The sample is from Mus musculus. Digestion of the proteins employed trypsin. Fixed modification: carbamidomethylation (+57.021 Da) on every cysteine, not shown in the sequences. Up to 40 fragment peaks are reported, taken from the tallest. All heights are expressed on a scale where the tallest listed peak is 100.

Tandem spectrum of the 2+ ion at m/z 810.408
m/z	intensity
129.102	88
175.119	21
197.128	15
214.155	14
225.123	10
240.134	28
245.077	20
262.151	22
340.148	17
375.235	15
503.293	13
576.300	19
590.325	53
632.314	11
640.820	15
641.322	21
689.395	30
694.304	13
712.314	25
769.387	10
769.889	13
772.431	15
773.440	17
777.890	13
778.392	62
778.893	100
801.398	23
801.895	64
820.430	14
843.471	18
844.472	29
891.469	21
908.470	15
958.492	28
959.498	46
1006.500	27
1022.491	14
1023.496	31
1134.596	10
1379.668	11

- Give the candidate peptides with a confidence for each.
  QLDEKDAMVSQLSR, probability 0.99

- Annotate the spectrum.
  175.119: y1, 214.155: a2, 225.123: b2-NH3, 262.151: y2, 340.148: b3-NH3, 375.235: y3, 503.293: y4, 590.325: y5, 632.314: y11++, 689.395: y6, 712.314: b6-NH3, 801.398: parent-H2O++, 801.895: parent-NH3++, 820.430: y7, 891.469: y8, 1006.500: y9, 1134.596: y10

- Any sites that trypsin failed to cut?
  1 in total, after K5.